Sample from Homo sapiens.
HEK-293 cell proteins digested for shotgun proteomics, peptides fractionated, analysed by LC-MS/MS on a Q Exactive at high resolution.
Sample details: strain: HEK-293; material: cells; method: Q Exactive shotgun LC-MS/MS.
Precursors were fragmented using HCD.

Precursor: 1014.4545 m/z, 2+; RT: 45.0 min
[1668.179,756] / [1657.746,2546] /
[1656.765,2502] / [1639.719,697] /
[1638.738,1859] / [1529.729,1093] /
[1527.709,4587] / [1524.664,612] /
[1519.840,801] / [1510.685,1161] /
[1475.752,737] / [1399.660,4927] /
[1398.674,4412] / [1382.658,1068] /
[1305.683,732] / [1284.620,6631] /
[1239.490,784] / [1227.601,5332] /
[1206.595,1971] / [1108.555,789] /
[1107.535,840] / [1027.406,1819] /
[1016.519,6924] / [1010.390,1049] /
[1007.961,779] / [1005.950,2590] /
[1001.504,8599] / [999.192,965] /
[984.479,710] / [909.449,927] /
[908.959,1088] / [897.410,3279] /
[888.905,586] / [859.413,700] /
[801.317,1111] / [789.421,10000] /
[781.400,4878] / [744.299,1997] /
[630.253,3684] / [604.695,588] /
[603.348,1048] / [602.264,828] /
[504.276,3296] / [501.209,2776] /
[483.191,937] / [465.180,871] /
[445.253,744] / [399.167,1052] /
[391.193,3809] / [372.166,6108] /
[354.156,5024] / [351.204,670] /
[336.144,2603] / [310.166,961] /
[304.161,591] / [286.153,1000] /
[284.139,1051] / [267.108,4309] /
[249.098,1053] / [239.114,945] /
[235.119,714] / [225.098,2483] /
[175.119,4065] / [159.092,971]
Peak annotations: y1 +R 175.12 | y2 +E 304.16 | y3 +S 391.19 | y4 +L 504.28 | y5 +V 603.35 | y6 +W 789.42 | y8 +PD 1001.50 | y10 +PE 1227.60 | y11 +G 1284.62 | y12 +N 1398.67 | y13 +E 1527.71 | y14 +E 1656.77 | y15 2+ +H 897.41 | b3 +FSH 372.17 | b4 +E 501.21 | b5 +E 630.25 | b6 +N 744.30 | b7 +G 801.32 | b9 +PE 1027.41 | b11 +PD 1239.49 | y2-H2O 286.15 | y8-NH3 984.48 | y13-NH3 1510.69 | y14-H2O 1638.74 | y14-NH3 1639.72 | y15-NH3 2+ 888.91 | b3-H2O 354.16 | b4-H2O 483.19 | b9-NH3 1010.39 | precursor-NH3 2+ 1005.95 | SH internal 225.10 | HE-CO internal 239.11 | HE-H2O internal 249.10 | HE internal 267.11 | PDW internal 399.17 | imm W 159.09
Ranked matches:
  FSHEENGPEPDWVLSER (prob. 0.99)
Mods: none
Elemental formula: C89H126N24O31
Precursor mass error: -3.8 ppm
Intensity explained: 71%
Cleavages seen: 13 of 16
Organism: Homo sapiens
Measured neutral mass: 2026.894 Da
Order not shown by the fragments: F1-S2, P8-E9, P10-D11